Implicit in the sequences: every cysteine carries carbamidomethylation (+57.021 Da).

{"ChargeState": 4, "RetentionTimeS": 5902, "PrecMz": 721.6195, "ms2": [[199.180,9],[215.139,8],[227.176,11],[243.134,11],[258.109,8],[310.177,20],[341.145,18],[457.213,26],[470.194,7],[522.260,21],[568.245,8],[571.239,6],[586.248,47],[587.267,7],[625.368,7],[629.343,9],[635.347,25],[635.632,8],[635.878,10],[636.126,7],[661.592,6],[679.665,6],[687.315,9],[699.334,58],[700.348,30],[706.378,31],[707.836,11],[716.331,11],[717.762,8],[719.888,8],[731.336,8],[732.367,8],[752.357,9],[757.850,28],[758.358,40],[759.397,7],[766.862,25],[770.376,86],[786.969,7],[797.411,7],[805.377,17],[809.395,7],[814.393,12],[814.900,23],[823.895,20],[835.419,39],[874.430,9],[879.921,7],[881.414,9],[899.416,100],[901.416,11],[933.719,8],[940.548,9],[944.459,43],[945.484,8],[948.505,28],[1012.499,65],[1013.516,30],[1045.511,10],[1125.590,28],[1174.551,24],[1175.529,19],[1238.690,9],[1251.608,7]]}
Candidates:
- AAASATREWTEQETLLLLEALEM[Oxidation]YK, near certain, 99%
Monoisotopic mass: 2882.4372 Da; Mass error: +4.1 ppm; From protein: SWI/SNF complex subunit SMARCC2 (SMARCC2, Q8TAQ2); Taxon: Homo sapiens; Precursor neutral mass: 2882.449 Da
Peak identities: 310.177 is y2 +YK, 457.213 is y3 +M[Oxidation], 586.248 is y4 +E, 699.334 is y5 +L, 770.376 is y6 +A, 899.416 is y7 +E, 1012.499 is y8 +L, 1125.590 is y9 +L, 1238.690 is y10 +L, 629.343 is b7, 944.459 is b9 +EW, 1045.511 is b10 +T, 1174.551 is b11 +E, 716.331 is b13^2 +QE, 766.862 is b14^2 +T, 522.260 is y4-64, 568.245 is y4-18, 706.378 is y6-64, 752.357 is y6-18, 835.419 is y7-64, 881.414 is y7-18, 948.505 is y8-64, 757.850 is b14-18^2, 814.393 is b15-18^2, 199.180 is internal LL-28, 215.139 is internal TL, 227.176 is internal LL, 243.134 is internal LE, 258.109 is internal EQ, 758.358 is b14-18^2 13C, 814.900 is b15-18^2 13C

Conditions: The specimen is from Homo sapiens. Proteins were digested with trypsin. How were the ions fragmented? By HCD.